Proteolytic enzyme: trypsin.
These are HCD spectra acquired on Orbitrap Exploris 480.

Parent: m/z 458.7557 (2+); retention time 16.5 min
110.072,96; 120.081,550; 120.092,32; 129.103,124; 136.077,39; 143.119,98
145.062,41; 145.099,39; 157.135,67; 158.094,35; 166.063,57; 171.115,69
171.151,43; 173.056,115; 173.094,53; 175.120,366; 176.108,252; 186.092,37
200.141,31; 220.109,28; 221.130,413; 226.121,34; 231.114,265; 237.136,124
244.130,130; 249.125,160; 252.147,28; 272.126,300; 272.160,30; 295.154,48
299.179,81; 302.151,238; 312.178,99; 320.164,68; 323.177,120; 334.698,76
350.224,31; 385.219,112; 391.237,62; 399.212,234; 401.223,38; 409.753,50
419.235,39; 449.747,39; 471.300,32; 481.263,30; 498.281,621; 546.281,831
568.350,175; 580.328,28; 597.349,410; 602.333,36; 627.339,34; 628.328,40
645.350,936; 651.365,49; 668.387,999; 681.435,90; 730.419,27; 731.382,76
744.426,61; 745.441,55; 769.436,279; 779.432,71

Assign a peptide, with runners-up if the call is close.
FTAVVSHR (0.99)

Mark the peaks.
{"175.120": "y1", "312.178": "y2", "399.212": "y3", "498.281": "y4", "597.349": "y5", "299.179": "y5²⁺", "668.387": "y6", "334.698": "y6²⁺", "769.436": "y7", "385.219": "y7²⁺", "249.125": "b2", "320.164": "b3", "419.235": "b4", "158.094": "y1-NH3", "295.154": "y2-NH3", "580.328": "y5-NH3", "651.365": "y6-NH3", "231.114": "b2-H2O", "302.151": "b3-H2O", "401.223": "b4-H2O", "221.130": "a2", "391.237": "a4", "449.747": "precursor-H2O²⁺", "143.119": "int(AV-CO)", "145.099": "int(TA-CO)", "171.115": "int(AV)", "173.094": "int(TA)", "272.160": "int(TAV)", "110.072": "H immonium", "120.081": "F immonium"}

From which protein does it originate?
Enolase (eno, A0A6N7IQC0, Desulfofundulus thermobenzoicus), residues 358 to 365; the same sequence is also encoded elsewhere (other genes: 1).